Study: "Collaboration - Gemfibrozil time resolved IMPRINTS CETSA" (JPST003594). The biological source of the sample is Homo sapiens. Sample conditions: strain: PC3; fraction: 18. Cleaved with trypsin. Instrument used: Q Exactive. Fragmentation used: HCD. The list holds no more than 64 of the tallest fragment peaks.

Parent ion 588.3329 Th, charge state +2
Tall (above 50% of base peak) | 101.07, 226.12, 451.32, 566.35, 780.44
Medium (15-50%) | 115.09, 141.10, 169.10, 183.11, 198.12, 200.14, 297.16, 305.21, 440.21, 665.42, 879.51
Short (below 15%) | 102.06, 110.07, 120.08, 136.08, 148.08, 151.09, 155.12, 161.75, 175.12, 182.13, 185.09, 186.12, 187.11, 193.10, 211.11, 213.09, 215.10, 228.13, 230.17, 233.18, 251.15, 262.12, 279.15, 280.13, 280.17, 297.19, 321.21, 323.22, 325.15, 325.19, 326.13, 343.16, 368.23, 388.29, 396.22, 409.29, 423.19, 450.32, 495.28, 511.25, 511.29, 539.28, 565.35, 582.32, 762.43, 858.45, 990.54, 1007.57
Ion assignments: 451.32: y1 +K(+304.21) | 566.35: y2 +D | 665.42: y3 +V | 780.44: y4 +D | 879.51: y5 +V | 1007.57: y6 +Q | 169.10: b2 +AP | 297.16: b3 +Q | 396.22: b4 +V | 511.25: b5 +D | 762.43: y4-H2O | 990.54: y6-NH3 | 495.28: y6-H2O(2+) | 151.09: b2-H2O | 279.15: b3-H2O | 280.13: b3-NH3 | 141.10: a2 | 368.23: a4 | 187.11: int VD-CO | 198.12: int PQ-CO | 200.14: int QV-CO | 215.10: int VD | 226.12: int PQ | 228.13: int QV | 325.19: int PQV | 343.16: int QVD | 440.21: int PQVD | 539.28: int PQVDV | 101.07: immonium Q | 305.21: whole tag
Peptide candidates:
1. APQVDVDK(+304.21) (prob. 0.99)
Chemical formula: C45[13C]7H87N11[15N]2O17 | Precursor error: -0.5 ppm | Matched intensity: 77% | Cleavages seen: 6 of 7 | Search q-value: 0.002 | Taxon: Homo sapiens | Observed mass: 1174.651 Da | Order not shown by the fragments: A1-P2